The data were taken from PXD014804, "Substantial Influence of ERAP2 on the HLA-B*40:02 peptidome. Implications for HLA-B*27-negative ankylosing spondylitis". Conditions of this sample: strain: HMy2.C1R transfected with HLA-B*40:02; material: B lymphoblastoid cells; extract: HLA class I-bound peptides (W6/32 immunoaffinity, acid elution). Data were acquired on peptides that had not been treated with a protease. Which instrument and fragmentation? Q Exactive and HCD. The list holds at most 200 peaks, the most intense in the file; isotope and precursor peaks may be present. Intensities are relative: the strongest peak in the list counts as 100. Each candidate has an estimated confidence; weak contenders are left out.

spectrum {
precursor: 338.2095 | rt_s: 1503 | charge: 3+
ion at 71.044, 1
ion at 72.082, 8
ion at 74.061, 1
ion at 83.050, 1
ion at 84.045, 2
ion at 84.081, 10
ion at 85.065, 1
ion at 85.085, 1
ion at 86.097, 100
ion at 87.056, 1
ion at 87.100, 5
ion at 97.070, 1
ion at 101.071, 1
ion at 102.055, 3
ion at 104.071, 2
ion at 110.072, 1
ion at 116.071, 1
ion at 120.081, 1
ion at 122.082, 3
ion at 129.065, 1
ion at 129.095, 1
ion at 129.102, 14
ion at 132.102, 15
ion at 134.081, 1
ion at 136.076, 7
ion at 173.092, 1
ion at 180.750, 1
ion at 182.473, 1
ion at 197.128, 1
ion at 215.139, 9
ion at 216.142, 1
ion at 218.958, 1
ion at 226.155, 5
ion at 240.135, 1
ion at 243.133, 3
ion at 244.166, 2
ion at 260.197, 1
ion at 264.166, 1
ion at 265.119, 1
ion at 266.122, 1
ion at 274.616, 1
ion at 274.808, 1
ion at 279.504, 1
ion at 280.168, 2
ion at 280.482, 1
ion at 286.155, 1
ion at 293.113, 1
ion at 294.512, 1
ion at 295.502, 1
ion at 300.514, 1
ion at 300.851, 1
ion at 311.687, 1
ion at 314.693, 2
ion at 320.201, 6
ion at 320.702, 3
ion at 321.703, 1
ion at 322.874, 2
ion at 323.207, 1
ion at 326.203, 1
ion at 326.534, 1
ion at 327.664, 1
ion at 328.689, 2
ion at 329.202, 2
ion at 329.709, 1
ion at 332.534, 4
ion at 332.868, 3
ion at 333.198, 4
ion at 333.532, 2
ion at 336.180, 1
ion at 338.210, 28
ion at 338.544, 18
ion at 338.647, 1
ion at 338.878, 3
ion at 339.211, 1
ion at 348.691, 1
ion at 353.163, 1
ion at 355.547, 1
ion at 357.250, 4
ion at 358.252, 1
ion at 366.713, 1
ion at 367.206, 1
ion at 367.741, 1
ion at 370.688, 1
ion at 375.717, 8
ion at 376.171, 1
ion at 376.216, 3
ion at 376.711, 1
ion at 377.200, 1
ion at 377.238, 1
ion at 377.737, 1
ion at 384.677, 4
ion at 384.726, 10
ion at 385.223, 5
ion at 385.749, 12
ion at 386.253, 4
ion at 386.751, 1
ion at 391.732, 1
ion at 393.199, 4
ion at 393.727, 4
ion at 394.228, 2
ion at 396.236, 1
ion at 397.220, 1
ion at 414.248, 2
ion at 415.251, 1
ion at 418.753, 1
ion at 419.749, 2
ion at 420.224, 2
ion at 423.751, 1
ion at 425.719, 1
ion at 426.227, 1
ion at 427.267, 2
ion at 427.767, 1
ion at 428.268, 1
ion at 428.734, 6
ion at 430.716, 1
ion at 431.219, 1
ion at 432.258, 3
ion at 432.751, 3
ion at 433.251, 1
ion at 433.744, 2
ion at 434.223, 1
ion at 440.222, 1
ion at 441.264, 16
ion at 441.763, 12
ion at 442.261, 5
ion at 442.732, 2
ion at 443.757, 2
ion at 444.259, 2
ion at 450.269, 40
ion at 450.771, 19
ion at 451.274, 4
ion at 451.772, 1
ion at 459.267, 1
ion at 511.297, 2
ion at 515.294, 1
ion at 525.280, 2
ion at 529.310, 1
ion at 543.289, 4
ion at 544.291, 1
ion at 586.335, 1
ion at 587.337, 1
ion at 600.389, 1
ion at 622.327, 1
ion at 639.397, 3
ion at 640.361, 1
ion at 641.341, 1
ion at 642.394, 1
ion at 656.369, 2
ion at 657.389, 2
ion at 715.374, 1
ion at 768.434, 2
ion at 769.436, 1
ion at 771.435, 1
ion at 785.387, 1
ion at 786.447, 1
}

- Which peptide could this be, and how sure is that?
  LEKREPKL [99%]

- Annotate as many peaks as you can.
  84.045 [imm E-H2O]; 84.081 [imm K-NH3]; 85.085 [imm K-NH3 isotope]; 86.097 [imm L/I]; 87.100 [imm L/I isotope]; 102.055 [imm E]; 132.102 [y1]; 215.139 [a2]; 216.142 [a2 isotope]; 226.155 [internal PK]; 243.133 [b2]; 260.197 [y2]; 264.166 [b4(2+)]; 300.514 [y7(3+)]; 300.851 [y7(3+) isotope]; 328.689 [b5(2+)]; 332.534 [precursor-NH3(3+)]; 332.868 [precursor-NH3(3+) isotope]; 338.210 [precursor(3+)]; 338.544 [precursor(3+) isotope]; 338.878 [precursor(3+) 2nd isotope]; 339.211 [precursor(3+) 3rd isotope]; 357.250 [y3]; 358.252 [y3 isotope]; 377.238 [y6-NH3(2+)]; 377.737 [y6-NH3(2+) isotope]; 385.749 [y6(2+)]; 386.253 [y6(2+) isotope]; 396.236 [internal EKR-H2O]; 414.248 [internal EKR]; 415.251 [internal EKR isotope]; 432.258 [b7-H2O(2+)]; 432.751 [b7-NH3(2+)]; 433.251 [b7-NH3(2+) isotope]; 441.264 [b7(2+)]; 441.763 [b7(2+) isotope]; 442.261 [b7(2+) 2nd isotope]; 450.269 [y7(2+)]; 450.771 [y7(2+) isotope]; 451.274 [y7(2+) 2nd isotope]; 451.772 [y7(2+) 3rd isotope]; 511.297 [internal KREP]; 543.289 [internal EKRE]; 544.291 [internal EKRE isotope]; 642.394 [y5]; 656.369 [b5]